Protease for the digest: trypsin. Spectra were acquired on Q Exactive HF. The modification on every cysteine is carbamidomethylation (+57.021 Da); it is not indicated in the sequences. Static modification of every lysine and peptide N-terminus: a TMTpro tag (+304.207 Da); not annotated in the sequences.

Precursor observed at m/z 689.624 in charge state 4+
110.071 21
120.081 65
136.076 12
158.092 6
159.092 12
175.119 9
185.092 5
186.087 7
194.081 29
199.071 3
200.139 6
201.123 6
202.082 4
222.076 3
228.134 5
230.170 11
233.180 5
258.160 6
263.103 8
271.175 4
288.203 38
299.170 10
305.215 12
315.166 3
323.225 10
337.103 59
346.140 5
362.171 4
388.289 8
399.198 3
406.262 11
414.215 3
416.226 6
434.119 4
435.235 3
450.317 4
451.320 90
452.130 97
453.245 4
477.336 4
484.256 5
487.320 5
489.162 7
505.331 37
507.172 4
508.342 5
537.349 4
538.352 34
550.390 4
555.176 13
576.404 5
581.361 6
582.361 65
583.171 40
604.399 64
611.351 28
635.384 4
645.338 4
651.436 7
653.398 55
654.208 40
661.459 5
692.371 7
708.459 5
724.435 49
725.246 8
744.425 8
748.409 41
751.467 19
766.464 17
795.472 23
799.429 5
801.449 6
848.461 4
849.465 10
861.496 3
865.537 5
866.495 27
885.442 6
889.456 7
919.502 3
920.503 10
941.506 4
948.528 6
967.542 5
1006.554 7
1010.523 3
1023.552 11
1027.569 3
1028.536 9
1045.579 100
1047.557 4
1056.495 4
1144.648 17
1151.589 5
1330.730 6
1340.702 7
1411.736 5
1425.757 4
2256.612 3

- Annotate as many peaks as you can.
  y1: 451.320
y2: 611.351
y3: 748.409
y4: 861.496
y5: 948.528
y6: 1045.579
y7: 1144.648
y8: 1330.730
b1: 406.262
b2: 505.331
b3: 604.399
b4: 751.467
b5: 866.495
b6: 967.542
b11: 1425.757
y6-H2O: 1027.569
b2-H2O: 487.320
b7-H2O: 1006.554
a2: 477.336
a3: 576.404
int SNL: 315.166
int VFD: 362.171
int NLW: 414.215
int PSIH: 435.235
imm H: 110.071
imm F: 120.081
imm W: 159.092
tag ion: 305.215

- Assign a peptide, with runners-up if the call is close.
  TVVFDTGSSNLWVPSIHCK
Assignment confidence: 99%

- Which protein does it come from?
  Cathepsin D (Ctsd, P24268), residues 93 to 111.